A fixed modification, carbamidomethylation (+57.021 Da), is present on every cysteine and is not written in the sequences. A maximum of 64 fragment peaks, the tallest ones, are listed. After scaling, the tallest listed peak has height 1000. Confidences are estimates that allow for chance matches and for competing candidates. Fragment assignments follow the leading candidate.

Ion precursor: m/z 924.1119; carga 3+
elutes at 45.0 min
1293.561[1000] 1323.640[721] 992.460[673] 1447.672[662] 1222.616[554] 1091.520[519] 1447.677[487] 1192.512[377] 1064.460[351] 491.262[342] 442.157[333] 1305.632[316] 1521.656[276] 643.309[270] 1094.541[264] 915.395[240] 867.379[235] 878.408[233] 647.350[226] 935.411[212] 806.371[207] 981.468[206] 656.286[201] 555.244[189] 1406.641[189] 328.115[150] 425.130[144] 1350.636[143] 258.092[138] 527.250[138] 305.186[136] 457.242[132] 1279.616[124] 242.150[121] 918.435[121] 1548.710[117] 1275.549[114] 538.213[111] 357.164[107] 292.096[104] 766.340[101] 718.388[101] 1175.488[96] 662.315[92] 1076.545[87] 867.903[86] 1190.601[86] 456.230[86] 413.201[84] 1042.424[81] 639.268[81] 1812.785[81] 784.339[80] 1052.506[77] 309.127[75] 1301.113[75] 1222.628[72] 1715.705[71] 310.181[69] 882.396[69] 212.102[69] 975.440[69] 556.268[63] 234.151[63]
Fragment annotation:
y2 +SK: 234.151
y3 +A: 305.186
y4 +W: 491.262
y6 +GV: 647.350
y7 +A: 718.388
y8 +C: 878.408
y9 +N: 992.460
y10 +V: 1091.520
y11 +V: 1190.601
y12 +C: 1350.636
y13 +P: 1447.677
y14 +T: 1548.710
b3 +VAA: 242.150
b10: 981.468
b11 +I: 1094.541
b12 +Q: 1222.616
b13 +T: 1323.640
b13++: 662.315
y9-NH3: 975.440
y14-NH3++: 766.340
b11-H2O: 1076.545
b13-H2O: 1305.632
precursor-NH3+++: 918.435
int. PC: 258.092
int. PCV: 357.164
int. PCVV: 456.230
Shortlist:
1. VAAVETEHGSIQTPCVVNCAGVWASK (99%)
PTMs: only the fixed ones
Mass error: -2.7 ppm
Share of listed intensity explained: 47%
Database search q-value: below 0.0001

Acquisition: The peptides result from digestion with trypsin.